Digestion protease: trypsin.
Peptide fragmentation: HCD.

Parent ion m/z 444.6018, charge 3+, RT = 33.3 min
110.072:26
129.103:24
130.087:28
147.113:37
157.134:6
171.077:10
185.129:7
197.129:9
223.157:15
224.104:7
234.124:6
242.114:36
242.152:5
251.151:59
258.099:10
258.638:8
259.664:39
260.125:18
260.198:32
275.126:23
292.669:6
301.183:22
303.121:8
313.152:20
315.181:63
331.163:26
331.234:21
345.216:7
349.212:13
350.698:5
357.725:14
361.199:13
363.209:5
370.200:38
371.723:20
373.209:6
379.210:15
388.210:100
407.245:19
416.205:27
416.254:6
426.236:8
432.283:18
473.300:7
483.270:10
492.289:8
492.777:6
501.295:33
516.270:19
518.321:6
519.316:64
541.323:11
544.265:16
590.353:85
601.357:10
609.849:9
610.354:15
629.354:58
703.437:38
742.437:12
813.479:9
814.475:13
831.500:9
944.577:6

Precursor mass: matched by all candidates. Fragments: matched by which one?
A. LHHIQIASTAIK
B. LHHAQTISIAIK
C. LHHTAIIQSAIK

A. b and y ion matches: 21 for A, 8 for B and 8 for C.

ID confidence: very strong
Matched peaks: y1 = 147.113, y2 = 260.198, y3 = 331.234, y4 = 432.283, y5 = 519.316, y6 = 590.353, y7 = 703.437, y8 = 831.500, y8++ = 416.254, y9 = 944.577, y10++ = 541.323, y11++ = 609.849, b2 = 251.151, b3 = 388.210, b4 = 501.295, b5 = 629.354, b5++ = 315.181, b6 = 742.437, b6++ = 371.723, b7 = 813.479, b7++ = 407.245, y1-H2O = 129.103, y1-NH3 = 130.087, y8-NH3 = 814.475, b3-H2O = 370.200, b6-NH3++ = 363.209, a2 = 223.157, a4 = 473.300, a5 = 601.357, internal-IA-CO = 157.134, internal-IA = 185.129, internal-AST-H2O = 242.114, internal-IQ = 242.152, internal-AST = 260.125, internal-HH = 275.126, internal-ASTA = 331.163, internal-IAST = 373.209, internal-HIQ = 379.210, internal-HHIQ = 516.270, immonium H = 110.072